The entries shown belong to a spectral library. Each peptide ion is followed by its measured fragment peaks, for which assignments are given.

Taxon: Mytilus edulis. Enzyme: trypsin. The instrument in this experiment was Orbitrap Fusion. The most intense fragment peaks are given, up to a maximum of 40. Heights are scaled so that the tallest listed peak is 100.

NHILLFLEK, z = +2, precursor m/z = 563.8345
129.10 15 <y_1-H2O>; 147.11 11 <y_1>; 173.48 100;
206.53 9; 212.87 9; 228.43 11;
235.08 24 <b_2-NH3>; 252.11 43 <b_2>; 258.15 15 <y_2-H2O>;
365.19 18 <b_3>; 374.24 11 <internal LLF>; 426.08 10;
471.22 13; 687.09 11; 738.43 15 <b_6>;
762.48 22 <y_6>; 875.56 20 <y_7>; 1000.73 12
Assignment confidence: almost certain

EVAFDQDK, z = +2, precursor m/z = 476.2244
103.93 7; 119.39 8; 120.08 56 <immonium F>;
126.26 8; 126.62 14; 129.10 11 <y_1-H2O>;
143.12 12; 147.11 19 <y_1>; 173.48 40;
183.11 100; 191.12 31; 201.12 97 <a_2>;
204.17 11; 225.04 15; 229.12 23 <b_2>;
262.14 32 <y_2>; 295.10 17; 372.19 21 <y_3-H2O>;
373.17 29 <y_3-NH3>; 390.20 14 <y_3>; 505.23 89 <y_4>;
517.13 15; 652.29 50 <y_5>; 723.33 96 <y_6>;
748.95 15
Assignment confidence: almost certain

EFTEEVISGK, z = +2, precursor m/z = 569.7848
106.46 16; 107.95 15; 126.66 21;
129.10 19 <y_1-H2O>; 167.29 22; 179.04 20;
190.95 18; 192.00 18; 212.02 18;
231.11 23; 247.05 21; 249.12 78 <a_2>;
253.28 22; 291.17 100 <y_3>; 316.59 22;
360.15 26 <b_3-H2O>; 404.25 42 <y_4>; 503.32 35 <y_5>;
632.36 63 <y_6>; 761.41 28 <y_7>; 862.46 60 <y_8>
Assignment confidence: almost certain